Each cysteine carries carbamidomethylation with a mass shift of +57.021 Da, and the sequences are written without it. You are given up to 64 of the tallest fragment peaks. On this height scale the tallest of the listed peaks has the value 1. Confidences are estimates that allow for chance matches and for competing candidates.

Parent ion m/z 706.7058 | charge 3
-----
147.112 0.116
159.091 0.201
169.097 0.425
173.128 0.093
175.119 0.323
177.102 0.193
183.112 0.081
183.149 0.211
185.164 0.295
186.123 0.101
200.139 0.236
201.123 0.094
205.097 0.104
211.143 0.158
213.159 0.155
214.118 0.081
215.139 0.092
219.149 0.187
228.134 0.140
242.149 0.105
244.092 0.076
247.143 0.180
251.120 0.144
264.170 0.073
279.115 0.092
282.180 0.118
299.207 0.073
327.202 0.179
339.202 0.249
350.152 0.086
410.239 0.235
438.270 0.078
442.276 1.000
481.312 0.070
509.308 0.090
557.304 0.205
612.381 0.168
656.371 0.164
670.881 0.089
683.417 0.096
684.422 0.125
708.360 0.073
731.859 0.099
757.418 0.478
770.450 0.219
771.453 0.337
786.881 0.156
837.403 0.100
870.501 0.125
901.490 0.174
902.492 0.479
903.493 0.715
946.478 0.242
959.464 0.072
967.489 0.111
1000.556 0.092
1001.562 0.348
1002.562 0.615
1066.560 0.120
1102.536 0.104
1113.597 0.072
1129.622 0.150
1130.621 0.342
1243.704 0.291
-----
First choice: LVNVTNASEMSTLTVDPAVR with an M+1 precursor [90%]
Mods: none
Formula: C89H153N25O32S
Calculated mass: 2116.0834 Da
Matched intensity: 27%
Annotation: 175.119 (y(1)) | 185.164 (a(2)) | 213.159 (b(2)) | 299.207 (a(3)) | 327.202 (b(3)) | 442.276 (y(4)) | 509.308 (b(5)-H2O) | 557.304 (y(5)) | 656.371 (y(6)) | 757.418 (y(7)) | 786.881 (y(15)-H2O^2) | 837.403 (y(16)-H2O^2) | 870.501 (y(8))

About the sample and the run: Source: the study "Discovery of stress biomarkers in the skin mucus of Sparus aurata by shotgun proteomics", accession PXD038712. The sample is from Sparus aurata. Digest: trypsin. Recorded on Q Exactive.